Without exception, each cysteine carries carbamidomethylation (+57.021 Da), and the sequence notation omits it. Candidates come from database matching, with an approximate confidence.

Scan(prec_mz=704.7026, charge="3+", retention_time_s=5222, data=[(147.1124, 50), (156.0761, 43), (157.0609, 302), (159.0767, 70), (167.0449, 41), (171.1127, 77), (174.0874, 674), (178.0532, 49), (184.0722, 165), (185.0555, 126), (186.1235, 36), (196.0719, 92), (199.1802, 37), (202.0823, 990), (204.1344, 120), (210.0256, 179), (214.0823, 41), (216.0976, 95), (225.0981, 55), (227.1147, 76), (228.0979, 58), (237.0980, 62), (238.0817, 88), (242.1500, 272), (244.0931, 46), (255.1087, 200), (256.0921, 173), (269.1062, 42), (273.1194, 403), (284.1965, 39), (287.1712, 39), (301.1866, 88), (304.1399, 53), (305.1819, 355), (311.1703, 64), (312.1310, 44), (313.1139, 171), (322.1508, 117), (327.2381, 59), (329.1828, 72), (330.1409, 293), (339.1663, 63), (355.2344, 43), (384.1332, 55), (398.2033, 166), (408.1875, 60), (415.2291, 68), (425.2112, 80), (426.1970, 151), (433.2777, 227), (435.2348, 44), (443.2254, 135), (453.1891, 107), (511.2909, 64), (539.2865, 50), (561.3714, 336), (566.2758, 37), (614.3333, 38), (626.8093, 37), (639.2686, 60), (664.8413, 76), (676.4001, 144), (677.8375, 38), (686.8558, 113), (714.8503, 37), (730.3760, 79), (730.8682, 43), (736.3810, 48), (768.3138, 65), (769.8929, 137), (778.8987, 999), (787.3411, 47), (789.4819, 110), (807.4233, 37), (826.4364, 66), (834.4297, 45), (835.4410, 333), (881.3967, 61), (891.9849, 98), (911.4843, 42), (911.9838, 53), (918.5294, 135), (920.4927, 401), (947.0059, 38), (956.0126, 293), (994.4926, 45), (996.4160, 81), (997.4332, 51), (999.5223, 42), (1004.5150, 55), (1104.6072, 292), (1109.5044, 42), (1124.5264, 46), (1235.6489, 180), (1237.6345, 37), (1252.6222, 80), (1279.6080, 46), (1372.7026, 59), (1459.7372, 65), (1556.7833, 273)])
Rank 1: NSAGLLPSHMWEIDKKTGK
Conf.: confident
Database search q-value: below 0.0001 | Protein match: Uncharacterized protein (LtaPh_2719700, A0A640KKQ5) | Location: 1208-1226 | Taxon: Leishmania tarentolae | Neutral mass: 2111.086 Da
Peak annotations: 147.1124 [y1] | 159.0767 [int. SA] | 171.1127 [int. GL] | 174.0874 [a2] | 184.0722 [b2-H2O] | 185.0555 [b2-NH3] | 186.1235 [y2-H2O] | 202.0823 [b2] | 204.1344 [y2] | 216.0976 [int. SAG] | 225.0981 [int. SH] | 242.1500 [int. AGL] | 255.1087 [b3-H2O] | 256.0921 [b3-NH3] | 269.1062 [int. HM] | 273.1194 [b3] | 284.1965 [int. GLL] | 287.1712 [y3-H2O] | 304.1399 [int. PSH-H2O] | 305.1819 [y3] | 312.1310 [b4-H2O] | 313.1139 [b4-NH3] | 322.1508 [int. PSH] | 329.1828 [int. SAGL] | 330.1409 [b4] | 355.2344 [int. AGLL] | 415.2291 [a5] | 425.2112 [b5-H2O] | 426.1970 [b5-NH3] | 433.2777 [y4] | 435.2348 [int. LPSH] | 443.2254 [b5] | 453.1891 [int. PSHM] | 539.2865 [b6-NH3] | 561.3714 [y5] | 639.2686 [int. PSHMW] | 676.4001 [y6] | 686.8558 [y11++] | 730.3760 [y12++] | 768.3138 [int. PSHMWE] | 769.8929 [y13-H2O++] | 778.8987 [y13++] | 789.4819 [y7] | 826.4364 [y14-H2O++] | 835.4410 [y14++] | 891.9849 [y15++] | 911.4843 [y16-H2O++] | 911.9838 [y16-NH3++] | 918.5294 [y8] | 920.4927 [y16++] | 947.0059 [y17-H2O++] | 956.0126 [y17++] | 999.5223 [y18++] | 1104.6072 [y9] | 1235.6489 [y10] | 1372.7026 [y11] | 1459.7372 [y12] | 1556.7833 [y13]

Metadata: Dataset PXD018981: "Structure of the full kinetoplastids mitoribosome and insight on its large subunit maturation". The study's record names Leishmania tarentolae and Trypanosoma cruzi cruzi. The protein sample was treated with trypsin for digestion. Fragmentation: HCD; instrument: Q Exactive.